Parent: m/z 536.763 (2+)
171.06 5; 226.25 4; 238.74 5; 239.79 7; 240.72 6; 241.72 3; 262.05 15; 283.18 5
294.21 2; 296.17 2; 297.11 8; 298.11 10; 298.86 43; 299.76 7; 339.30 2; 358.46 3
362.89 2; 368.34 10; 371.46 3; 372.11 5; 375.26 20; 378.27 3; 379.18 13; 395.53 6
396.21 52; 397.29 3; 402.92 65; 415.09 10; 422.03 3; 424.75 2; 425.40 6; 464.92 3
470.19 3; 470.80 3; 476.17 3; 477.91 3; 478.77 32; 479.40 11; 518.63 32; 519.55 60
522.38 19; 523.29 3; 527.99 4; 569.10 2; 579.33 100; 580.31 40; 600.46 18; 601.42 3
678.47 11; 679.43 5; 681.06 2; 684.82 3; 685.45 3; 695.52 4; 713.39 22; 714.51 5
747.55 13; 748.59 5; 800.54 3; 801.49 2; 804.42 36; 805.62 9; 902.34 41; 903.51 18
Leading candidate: GIGS[Phospho]VGFLSR (almost certain)
Molecular formula: C44H74N13O16P
Intensity explained: 60%
Bonds covered: 6 of 9
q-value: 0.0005
Order taken from the database: G1-I2, G3-S4, S9-R10
Explained peaks:
262.05 y2
375.26 y3
522.38 y4
579.33 y5
678.47 y6
902.34 y8
171.06 b2
747.55 y7-98
804.42 y8-98
402.92 y8-98^2
297.11 b4-98
396.21 b5-98
476.17 b5-18
600.46 b7-98
713.39 b8-98
800.54 b9-98
397.29 b5-98+i
580.31 y5+i
601.42 b7-98+i
679.43 y6+i
714.51 b8-98+i
748.59 y7-98+i
903.51 y8+i

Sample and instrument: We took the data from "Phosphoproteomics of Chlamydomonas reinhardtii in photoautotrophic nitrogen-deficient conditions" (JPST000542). Phosphopeptide-enriched digests of Chlamydomonas cells analysed by LC-MS/MS on an LTQ Orbitrap. Recorded for this sample: organism: Chlamydomonas reinhardtii; material: cells; genotype: tar1-1 mutant; medium: photoautotrophic, nitrogen-deficient, air with 5% CO2. Proteins were subjected to digestion with trypsin. Mass spectrometer used: LTQ Orbitrap. Fragment m/z values are accurate only to about 0.5.